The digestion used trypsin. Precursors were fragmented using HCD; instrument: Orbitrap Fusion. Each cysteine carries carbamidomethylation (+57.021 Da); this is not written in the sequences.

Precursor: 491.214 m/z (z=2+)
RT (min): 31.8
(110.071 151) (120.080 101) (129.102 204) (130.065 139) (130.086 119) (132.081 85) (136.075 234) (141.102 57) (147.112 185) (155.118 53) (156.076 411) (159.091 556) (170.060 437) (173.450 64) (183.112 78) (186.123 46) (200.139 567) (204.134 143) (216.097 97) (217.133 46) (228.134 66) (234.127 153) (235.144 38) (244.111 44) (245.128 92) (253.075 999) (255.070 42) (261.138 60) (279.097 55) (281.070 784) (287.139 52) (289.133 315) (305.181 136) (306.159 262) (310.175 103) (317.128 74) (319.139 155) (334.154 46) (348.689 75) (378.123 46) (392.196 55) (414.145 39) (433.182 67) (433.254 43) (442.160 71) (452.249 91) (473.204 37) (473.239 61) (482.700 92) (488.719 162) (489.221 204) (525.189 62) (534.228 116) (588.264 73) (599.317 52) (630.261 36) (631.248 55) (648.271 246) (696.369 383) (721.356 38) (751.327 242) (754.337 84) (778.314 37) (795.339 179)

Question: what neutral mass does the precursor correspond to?
980.413 Da [(m/z − 1.00728) × 2].

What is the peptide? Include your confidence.
WFNTNYH (almost certain)

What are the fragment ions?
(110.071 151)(Imm-H) (120.080 101)(Imm-F) (129.102 204)(n/a) (130.065 139)(n/a) (130.086 119)(n/a) (132.081 85)(n/a) (136.075 234)(Imm-Y) (141.102 57)(n/a) (147.112 185)(n/a) (155.118 53)(n/a) (156.076 411)(y1) (159.091 556)(Imm-W) (170.060 437)(n/a) (173.450 64)(n/a) (183.112 78)(n/a) (186.123 46)(n/a) (200.139 567)(n/a) (204.134 143)(n/a) (216.097 97)(n/a) (217.133 46)(n/a) (228.134 66)(n/a) (234.127 153)(n/a) (235.144 38)(n/a) (244.111 44)(n/a) (245.128 92)(n/a) (253.075 999)(n/a) (255.070 42)(n/a) (261.138 60)(n/a) (279.097 55)(n/a) (281.070 784)(n/a) (287.139 52)(n/a) (289.133 315)(n/a) (305.181 136)(n/a) (306.159 262)(a2) (310.175 103)(n/a) (317.128 74)(n/a) (319.139 155)(y2) (334.154 46)(b2) (348.689 75)(n/a) (378.123 46)(n/a) (392.196 55)(n/a) (414.145 39)(n/a) (433.182 67)(y3) (433.254 43)(n/a) (442.160 71)(n/a) (452.249 91)(n/a) (473.204 37)(n/a) (473.239 61)(n/a) (482.700 92)(precursor-NH3++) (488.719 162)(n/a) (489.221 204)(n/a) (525.189 62)(n/a) (534.228 116)(y4) (588.264 73)(n/a) (599.317 52)(n/a) (630.261 36)(y5-H2O) (631.248 55)(y5-NH3) (648.271 246)(y5) (696.369 383)(n/a) (721.356 38)(n/a) (751.327 242)(n/a) (754.337 84)(n/a) (778.314 37)(y6-NH3) (795.339 179)(y6)

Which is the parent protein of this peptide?
5-methyltetrahydropteroyltriglutamate--homocysteine methyltransferase (metE, Q8X8L5), residues 118 to 124.

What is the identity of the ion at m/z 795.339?
The identity of the m/z 795.339 peak is y6: the last 6 residues (FNTNYH), charge 1+.

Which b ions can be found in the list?
b2.